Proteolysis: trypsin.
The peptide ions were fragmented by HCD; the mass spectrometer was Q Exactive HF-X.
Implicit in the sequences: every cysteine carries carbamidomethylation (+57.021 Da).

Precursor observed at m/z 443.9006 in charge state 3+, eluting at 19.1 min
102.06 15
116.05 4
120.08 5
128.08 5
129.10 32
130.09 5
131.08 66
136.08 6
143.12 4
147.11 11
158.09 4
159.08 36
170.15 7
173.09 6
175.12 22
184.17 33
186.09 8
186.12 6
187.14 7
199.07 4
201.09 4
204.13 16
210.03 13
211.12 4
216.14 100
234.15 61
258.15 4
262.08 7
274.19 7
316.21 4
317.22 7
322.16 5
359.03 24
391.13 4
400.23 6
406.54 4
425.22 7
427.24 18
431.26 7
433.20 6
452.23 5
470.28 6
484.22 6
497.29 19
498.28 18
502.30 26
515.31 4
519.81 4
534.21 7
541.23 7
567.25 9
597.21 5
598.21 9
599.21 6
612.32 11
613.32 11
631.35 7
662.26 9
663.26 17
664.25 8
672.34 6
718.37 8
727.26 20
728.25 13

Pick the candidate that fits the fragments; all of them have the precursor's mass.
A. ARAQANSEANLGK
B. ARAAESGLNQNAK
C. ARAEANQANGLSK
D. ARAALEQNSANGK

A fits best.

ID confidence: firm, 99%
Ion assignments: 129.10: y1-H2O; 502.30: y5; 498.28: b5; 427.24: b4; 204.13: y2; 102.06: immonium E; 147.11: y1; 612.32: b6; 718.37: y7; 317.22: y3; 631.35: y6; 431.26: y4; 186.12: y2-H2O; 470.28: a5; 130.09: y1-NH3; 452.23: y9^2+; 211.12: b2-NH3